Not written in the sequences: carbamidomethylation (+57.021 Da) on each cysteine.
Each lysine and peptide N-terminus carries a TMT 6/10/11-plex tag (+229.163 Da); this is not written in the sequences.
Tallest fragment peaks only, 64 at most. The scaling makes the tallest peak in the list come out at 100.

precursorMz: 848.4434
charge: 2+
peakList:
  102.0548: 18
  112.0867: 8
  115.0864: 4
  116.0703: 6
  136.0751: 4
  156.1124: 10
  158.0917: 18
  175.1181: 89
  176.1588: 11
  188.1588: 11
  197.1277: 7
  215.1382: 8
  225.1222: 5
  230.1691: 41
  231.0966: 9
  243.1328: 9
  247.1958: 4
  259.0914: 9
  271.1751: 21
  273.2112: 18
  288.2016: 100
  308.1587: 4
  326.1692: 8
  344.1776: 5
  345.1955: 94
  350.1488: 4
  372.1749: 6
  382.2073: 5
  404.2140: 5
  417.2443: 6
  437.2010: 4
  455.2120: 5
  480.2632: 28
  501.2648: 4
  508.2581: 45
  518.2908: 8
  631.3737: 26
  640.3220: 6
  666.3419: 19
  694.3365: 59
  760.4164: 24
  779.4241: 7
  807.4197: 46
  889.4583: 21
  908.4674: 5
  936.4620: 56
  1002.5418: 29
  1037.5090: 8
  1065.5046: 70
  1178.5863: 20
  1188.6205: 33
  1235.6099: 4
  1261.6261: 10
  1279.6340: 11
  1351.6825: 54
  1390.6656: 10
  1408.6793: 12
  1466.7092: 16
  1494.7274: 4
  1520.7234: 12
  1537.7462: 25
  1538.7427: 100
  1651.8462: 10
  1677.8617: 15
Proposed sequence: DYWLEELTELR
Reliability: confident
Modifications: only the fixed ones; Chemical formula: C75[13C]4H119N16[15N]O24; Calculated mass: 1694.8718 Da; Precursor mass error: +0.2 ppm; From protein: phosphoenolpyruvate carboxykinase (GTP) (NEMVEDRAFT_v1g166166, A7S416); Location: 579-589; Organism: Nematostella vectensis; Neutral mass: 1694.872 Da
Peak identities: E immonium (102.0548), R-NH3 immonium (112.0867), Y immonium (136.0751), y1-NH3 (158.0917), y1 (175.1181), int LT-H2O (197.1277), int LT (215.1382), int LE-H2O (225.1222), tag ion (230.1691), int TE (231.0966), int LE (243.1328), int EE (259.0914), y2-NH3 (271.1751), y2 (288.2016), int ELT-H2O (326.1692), int ELT (344.1776), b1 (345.1955), int YW (350.1488), int LEE (372.1749), y3 (417.2443), a2 (480.2632), y4-NH3 (501.2648), b2 (508.2581), y4 (518.2908), y5 (631.3737), a3 (666.3419), b3 (694.3365), y6 (760.4164), a4 (779.4241), b4 (807.4197), y7 (889.4583), a5 (908.4674), b5 (936.4620), y8 (1002.5418), a6 (1037.5090), b6 (1065.5046), b7 (1178.5863), y9 (1188.6205), b8-H2O (1261.6261), b8 (1279.6340), y10 (1351.6825), b9-H2O (1390.6656), b9 (1408.6793)

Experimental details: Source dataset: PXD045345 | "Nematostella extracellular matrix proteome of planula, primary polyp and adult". The biological source of the sample is Nematostella vectensis. The sample: material: decellularized mesoglea (extracellular matrix). For digestion, trypsin was used. Note that the instrument was Q Exactive.